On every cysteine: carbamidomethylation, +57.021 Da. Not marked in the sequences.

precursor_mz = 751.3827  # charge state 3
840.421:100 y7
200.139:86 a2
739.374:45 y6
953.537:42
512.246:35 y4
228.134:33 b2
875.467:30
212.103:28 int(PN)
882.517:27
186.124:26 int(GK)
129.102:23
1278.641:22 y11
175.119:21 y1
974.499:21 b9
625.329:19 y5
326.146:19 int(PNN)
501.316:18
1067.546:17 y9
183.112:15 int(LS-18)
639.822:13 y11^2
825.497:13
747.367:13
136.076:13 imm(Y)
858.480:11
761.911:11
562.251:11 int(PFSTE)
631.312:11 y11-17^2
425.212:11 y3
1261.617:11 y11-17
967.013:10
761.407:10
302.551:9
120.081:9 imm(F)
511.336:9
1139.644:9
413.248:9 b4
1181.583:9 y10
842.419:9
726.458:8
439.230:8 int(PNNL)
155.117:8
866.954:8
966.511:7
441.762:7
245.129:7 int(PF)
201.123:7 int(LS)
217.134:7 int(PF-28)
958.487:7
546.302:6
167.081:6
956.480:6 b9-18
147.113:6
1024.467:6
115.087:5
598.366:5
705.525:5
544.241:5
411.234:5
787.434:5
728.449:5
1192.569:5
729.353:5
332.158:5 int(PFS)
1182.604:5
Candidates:
  NIGKPFSTEPNNLTNLSSYR (99%)
PTMs: none; Calculated monoisotopic mass: 2251.1233 Da; Observed mass: 2251.126 Da; Order taken from the database: N1-I2, G3-K4, P5-E9, N12-L13, S18-Y19

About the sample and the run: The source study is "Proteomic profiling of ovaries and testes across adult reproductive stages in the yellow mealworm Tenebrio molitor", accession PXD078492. Taxonomy: Tenebrio molitor. Conditions of this sample: material: ovary; time: 1 days post-eclosion. Proteins were cut into peptides with trypsin. How were the spectra acquired? On Q Exactive HF, using HCD.